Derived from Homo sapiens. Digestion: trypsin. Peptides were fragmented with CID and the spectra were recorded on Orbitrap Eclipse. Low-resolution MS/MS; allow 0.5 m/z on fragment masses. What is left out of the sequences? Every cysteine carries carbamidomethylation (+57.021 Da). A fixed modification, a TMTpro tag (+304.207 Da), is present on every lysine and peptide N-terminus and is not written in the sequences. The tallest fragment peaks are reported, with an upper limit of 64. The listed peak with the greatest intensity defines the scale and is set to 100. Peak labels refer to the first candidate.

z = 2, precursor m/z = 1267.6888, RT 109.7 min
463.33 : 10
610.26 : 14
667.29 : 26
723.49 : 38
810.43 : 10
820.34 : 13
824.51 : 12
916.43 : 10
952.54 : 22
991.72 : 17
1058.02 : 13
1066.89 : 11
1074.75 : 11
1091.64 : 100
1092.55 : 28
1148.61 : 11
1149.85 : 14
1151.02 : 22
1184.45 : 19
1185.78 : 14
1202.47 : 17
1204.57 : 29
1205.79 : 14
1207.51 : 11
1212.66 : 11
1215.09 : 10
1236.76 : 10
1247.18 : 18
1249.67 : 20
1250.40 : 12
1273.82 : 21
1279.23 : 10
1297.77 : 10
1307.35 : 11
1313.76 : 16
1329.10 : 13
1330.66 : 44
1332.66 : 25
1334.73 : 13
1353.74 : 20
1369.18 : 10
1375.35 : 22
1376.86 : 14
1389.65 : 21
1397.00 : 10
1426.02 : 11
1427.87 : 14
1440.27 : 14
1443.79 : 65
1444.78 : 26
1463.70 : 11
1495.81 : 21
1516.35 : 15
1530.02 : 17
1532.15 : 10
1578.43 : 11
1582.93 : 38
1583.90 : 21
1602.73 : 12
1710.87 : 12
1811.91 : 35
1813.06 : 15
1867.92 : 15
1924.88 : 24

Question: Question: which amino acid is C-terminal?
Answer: R, that is, arginine.

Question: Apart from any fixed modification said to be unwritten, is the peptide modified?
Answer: No, none to report.

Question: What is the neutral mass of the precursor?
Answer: Result 2533.363 Da; calc: (m/z − 1.00728) × 2.

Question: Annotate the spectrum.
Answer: y5 667.29, y9 1091.64, y10 1204.57, y11 1332.66, y12 1495.81, y13 1582.93, y14 1710.87, y15 1811.91, y16 1924.88, b2 463.33, b3 610.26, b4 723.49, b5 824.51, b6 952.54, b8 1202.47, b9 1330.66, b10 1443.79, b14 1867.92, b8-H2O 1184.45, b8-NH3 1185.78, b9-NH3 1313.76, y9 M+1 1092.55, b10 M+1 1444.78, y13 M+1 1583.90, y15 M+1 1813.06

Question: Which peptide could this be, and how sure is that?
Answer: ASFLTQSYQLPVLDTMFLR, very strong

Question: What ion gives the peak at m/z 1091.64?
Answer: m/z 1091.64 corresponds to y9, i.e. the last 9 residues (PVLDTMFLR), charge 1+.

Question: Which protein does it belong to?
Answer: Soluble lamin-associated protein of 75 kDa (FAM169A, Q9Y6X4), residues 168 to 186.

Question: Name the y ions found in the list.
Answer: y5, y9, y10, y11, y12, y13, y14, y15 and y16.